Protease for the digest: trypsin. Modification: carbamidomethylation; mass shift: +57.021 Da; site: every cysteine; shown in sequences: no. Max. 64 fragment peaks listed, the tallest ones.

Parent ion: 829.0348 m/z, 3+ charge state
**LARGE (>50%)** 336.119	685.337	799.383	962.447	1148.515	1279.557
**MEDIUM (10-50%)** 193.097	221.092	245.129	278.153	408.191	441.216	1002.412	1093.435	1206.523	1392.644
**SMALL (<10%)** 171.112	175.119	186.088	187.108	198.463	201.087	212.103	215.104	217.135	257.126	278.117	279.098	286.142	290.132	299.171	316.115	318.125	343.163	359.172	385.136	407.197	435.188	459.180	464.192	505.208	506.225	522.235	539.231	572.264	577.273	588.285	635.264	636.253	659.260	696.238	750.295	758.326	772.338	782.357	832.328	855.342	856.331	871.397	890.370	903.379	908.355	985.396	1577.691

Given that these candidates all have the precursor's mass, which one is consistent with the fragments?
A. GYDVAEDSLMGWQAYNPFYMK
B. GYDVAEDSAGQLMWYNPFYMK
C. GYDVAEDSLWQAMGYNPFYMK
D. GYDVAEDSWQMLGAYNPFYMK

Answer: B (GYDVAEDSAGQLMWYNPFYMK).

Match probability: 0.99
Ion assignments: 171.11 VA internal; 186.09 GQ internal; 187.11 DV-CO internal; 193.10 a2+; 201.09 AE internal; 212.10 NP internal; 215.10 DV internal; 217.14 PF-CO internal; 221.09 b2+; 245.13 PF internal; 257.13 AGQ internal; 278.15 y2+; 279.10 YD internal; 290.13 MW-CO internal; 299.17 GQL internal; 316.12 AED internal; 318.13 MW internal; 336.12 b3+; 359.17 NPF internal; 408.19 PFY internal; 435.19 b4+; 441.22 y3+; 464.19 WYN internal; 506.23 b5+; 522.24 YNPF internal; 539.23 PFYM internal; 588.29 y4+; 635.26 b6+; 685.34 y5+; 750.30 b7+; 782.36 y6-NH3+; 799.38 y6+; 908.36 b9+; 962.45 y7+; 1093.44 b11+; 1148.52 y8+; 1206.52 b12+; 1279.56 y9+; 1392.64 y10+